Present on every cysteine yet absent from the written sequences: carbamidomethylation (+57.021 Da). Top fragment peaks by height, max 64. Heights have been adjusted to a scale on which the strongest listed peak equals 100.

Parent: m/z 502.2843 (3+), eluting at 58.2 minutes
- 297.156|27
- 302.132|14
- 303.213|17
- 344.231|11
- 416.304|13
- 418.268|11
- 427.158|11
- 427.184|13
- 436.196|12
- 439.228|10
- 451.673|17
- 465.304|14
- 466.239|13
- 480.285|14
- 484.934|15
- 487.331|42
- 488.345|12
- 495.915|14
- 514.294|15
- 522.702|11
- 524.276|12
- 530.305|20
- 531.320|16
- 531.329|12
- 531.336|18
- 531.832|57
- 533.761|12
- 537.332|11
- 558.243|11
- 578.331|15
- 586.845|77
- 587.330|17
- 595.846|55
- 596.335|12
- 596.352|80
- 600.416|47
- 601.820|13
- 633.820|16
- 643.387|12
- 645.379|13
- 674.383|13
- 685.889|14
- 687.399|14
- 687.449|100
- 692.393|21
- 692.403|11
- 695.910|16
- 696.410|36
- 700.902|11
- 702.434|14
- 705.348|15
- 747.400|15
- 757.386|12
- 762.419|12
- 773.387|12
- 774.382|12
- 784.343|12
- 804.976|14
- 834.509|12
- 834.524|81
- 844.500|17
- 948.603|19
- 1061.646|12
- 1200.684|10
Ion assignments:
y2: 303.213
y3: 416.304
y4: 487.331
y5: 600.416
y6: 687.449
y6^2+: 344.231
y7: 834.524
y9: 1061.646
y9^2+: 531.329
y10^2+: 595.846
y12^2+: 695.910
b5: 558.243
y8-18^2+: 465.304
y10-18^2+: 586.845
y10-17^2+: 587.330
y11-18^2+: 643.387
y12-17^2+: 687.399
b3-18: 297.156
b4-17: 427.184
y10^2+ iso1: 596.352
Peptide call: NSIENLFSLALKR, probability 0.99
Modifications: none
Precursor mass error: -6.5 ppm
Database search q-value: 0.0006
Measured neutral mass: 1503.831 Da
Order not fixed by the main ion series: S2-I3, K12-R13

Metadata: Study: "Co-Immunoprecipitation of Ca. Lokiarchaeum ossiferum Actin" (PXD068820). The origin of the sample is Candidatus Lokiarchaeum ossiferum. The sample: material: formaldehyde-crosslinked cell lysate; treatment: IgG beads (control); extract: immunoprecipitation, on-bead digest. Enzyme used for proteolysis: trypsin. Instrument used: timsTOF HT.